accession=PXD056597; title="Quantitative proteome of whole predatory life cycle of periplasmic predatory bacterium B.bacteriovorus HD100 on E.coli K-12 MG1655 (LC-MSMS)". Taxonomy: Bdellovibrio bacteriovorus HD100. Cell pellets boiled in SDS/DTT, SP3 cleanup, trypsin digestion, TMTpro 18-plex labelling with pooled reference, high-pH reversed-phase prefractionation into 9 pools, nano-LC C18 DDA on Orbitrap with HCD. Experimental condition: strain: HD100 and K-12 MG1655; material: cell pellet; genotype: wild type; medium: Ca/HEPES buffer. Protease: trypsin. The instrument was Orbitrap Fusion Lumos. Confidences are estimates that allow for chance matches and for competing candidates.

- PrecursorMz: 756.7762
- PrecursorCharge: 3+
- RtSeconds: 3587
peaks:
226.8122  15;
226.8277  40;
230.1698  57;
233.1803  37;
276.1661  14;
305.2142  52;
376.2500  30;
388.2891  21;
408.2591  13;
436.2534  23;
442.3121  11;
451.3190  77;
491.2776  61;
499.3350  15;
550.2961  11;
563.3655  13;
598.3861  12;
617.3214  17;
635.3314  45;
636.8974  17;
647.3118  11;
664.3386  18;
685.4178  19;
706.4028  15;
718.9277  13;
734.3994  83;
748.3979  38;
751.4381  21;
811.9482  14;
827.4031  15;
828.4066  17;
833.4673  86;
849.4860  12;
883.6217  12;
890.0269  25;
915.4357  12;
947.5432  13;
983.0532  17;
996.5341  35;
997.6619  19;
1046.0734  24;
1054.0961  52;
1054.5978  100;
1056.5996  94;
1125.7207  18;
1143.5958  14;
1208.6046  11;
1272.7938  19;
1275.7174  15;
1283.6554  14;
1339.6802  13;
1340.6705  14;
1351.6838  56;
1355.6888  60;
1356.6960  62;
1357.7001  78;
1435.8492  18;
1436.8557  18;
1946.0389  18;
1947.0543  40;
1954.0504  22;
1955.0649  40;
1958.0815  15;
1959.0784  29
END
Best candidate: (tmtpro)-ADGSVVYFQNK(tmtpro)K(tmtpro)
Confidence: almost certain
Next best: none
Monoisotopic mass: 2267.3096 Da
Share of listed intensity explained: 35%
Bonds covered: 10 of 11
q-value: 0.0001
Order not fixed by the main ion series: G3-S4
Ions assigned: 833.47 (b6); 734.40 (b5); 451.32 (y1); 491.28 (b2); 305.21 (intact tag); 635.33 (b4); 996.53 (b7); 376.25 (b1); 997.66 (y3); 1272.79 (y5); 1436.86 (y6 isotope); 1125.72 (y4); 1435.85 (y6); 636.90 (y5^2); 617.32 (b4-H2O); 499.34 (y3^2); 706.40 (a5); 1143.60 (b8); 563.37 (y4^2); 883.62 (y2); 442.31 (y2^2)